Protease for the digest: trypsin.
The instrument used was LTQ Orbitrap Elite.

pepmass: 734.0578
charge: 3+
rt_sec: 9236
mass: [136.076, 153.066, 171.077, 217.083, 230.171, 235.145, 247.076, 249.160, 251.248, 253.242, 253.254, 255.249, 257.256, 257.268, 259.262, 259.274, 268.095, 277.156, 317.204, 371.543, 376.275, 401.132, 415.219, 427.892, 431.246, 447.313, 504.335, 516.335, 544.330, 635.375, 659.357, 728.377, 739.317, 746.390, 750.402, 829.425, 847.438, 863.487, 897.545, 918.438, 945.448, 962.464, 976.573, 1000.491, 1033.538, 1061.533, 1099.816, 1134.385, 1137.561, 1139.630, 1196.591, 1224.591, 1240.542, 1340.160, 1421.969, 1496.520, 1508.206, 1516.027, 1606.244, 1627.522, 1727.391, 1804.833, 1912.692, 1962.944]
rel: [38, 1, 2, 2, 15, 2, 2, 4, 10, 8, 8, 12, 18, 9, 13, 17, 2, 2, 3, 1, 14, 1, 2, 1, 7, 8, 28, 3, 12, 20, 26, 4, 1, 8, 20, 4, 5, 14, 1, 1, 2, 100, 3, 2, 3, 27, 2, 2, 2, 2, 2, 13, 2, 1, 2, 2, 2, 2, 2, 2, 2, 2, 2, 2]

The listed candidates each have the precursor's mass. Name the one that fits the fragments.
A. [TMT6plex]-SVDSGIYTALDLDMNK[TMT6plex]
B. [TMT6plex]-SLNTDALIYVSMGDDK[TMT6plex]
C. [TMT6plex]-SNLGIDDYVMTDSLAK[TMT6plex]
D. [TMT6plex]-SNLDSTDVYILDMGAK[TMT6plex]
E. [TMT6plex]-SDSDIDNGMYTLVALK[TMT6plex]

Answer: D ([TMT6plex]-SNLDSTDVYILDMGAK[TMT6plex]).

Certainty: 0.99
Fragment ions: y1 = 376.275, y2 = 447.313, y3 = 504.335, y4 = 635.375, y5 = 750.402, y6 = 863.487, y7 = 976.573, y8 = 1139.630, b1 = 317.204, b2 = 431.246, b3 = 544.330, b4 = 659.357, b5 = 746.390, b6 = 847.438, b7 = 962.464, b8 = 1061.533, b9 = 1224.591, b6-18 = 829.425, a3 = 516.335, a8 = 1033.538, parent-17^3+ = 728.377, int(TD) = 217.083, int(DM) = 247.076, int(YI-28) = 249.160, int(YI) = 277.156, Y immonium = 136.076, tag ion = 230.171